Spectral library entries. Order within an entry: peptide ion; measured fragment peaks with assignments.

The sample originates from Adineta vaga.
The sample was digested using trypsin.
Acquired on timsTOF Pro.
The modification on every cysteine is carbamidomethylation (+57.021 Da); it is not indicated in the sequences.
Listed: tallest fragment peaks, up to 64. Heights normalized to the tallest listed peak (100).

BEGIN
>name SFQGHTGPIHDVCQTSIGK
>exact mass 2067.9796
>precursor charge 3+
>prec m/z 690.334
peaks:
| 517.763 | 2 |,
| 532.270 | 1 |,
| 557.250 | 2 | (b5),
| 589.274 | 2 | (b11++),
| 638.807 | 2 | (b12++),
| 662.001 | 1 |,
| 793.388 | 1 | (y7),
| 868.371 | 1 | (b16-NH3++),
| 892.464 | 1 | (y8),
| 910.437 | 2 |,
| 925.451 | 5 | (b9),
| 1007.480 | 3 | (y9),
| 1144.542 | 5 | (y10),
| 1411.713 | 2 | (y13),
| 1512.749 | 3 | (y14),
| 1665.759 | 1 | (b15),
| 1706.827 | 4 | (y16),
| 1752.787 | 2 | (b16),
| 1816.875 | 4 | (y17-H2O),
| 1834.885 | 4 | (y17),
| 1835.891 | 5 | (y17 13C),
| 2050.971 | 7 |,
| 2068.992 | 100 | (prec),
| 2074.059 | 2 |,
| 5000.000 | 3 |
END
Confidence: 99%

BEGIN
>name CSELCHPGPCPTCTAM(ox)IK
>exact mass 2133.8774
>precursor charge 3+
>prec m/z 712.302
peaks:
| 248.072 | 2 | (b2),
| 359.108 | 1 | (b3-H2O),
| 377.119 | 2 | (b3),
| 411.174 | 2 |,
| 411.193 | 3 |,
| 461.753 | 1 |,
| 462.203 | 1 |,
| 472.187 | 2 | (b4-H2O),
| 513.192 | 1 |,
| 554.223 | 2 |,
| 577.212 | 2 |,
| 581.225 | 1 |,
| 585.722 | 1 |,
| 597.774 | 10 | (y10++),
| 598.895 | 1 |,
| 599.727 | 2 | (b10++),
| 601.625 | 2 |,
| 627.256 | 1 |,
| 630.233 | 2 |,
| 645.962 | 1 |,
| 674.263 | 3 |,
| 686.342 | 1 |,
| 690.281 | 1 |,
| 700.641 | 1 |,
| 700.964 | 2 |,
| 706.963 | 7 |,
| 715.347 | 2 |,
| 726.833 | 2 |,
| 734.326 | 2 | (y13-H2O++),
| 743.838 | 3 |,
| 759.283 | 5 |,
| 787.288 | 5 | (b6),
| 840.394 | 2 | (y7),
| 853.328 | 2 |,
| 861.823 | 2 |,
| 871.337 | 3 |,
| 880.398 | 7 |,
| 935.410 | 2 | (y16-H2O++),
| 937.451 | 17 | (y8),
| 944.411 | 12 | (y16++),
| 989.436 | 5 |,
| 992.924 | 2 |,
| 1194.520 | 2 | (y10),
| 1198.436 | 2 | (b10),
| 1348.597 | 2 |,
| 1348.610 | 32 | (y12),
| 1485.669 | 8 | (y13),
| 1645.698 | 24 | (y14),
| 1757.725 | 2 |,
| 1757.779 | 12 |,
| 1810.644 | 4 |,
| 1888.819 | 15 |,
| 1956.839 | 3 | (y17-H2O),
| 1974.848 | 13 | (y17),
| 2115.984 | 12 |,
| 2116.880 | 15 |,
| 2133.179 | 5 |,
| 2133.978 | 5 |,
| 2134.036 | 6 |,
| 2134.893 | 100 | (prec),
| 2136.022 | 6 |,
| 3557.656 | 5 |,
| 4976.066 | 5 |,
| 4979.721 | 4 |
END
Confidence: 99%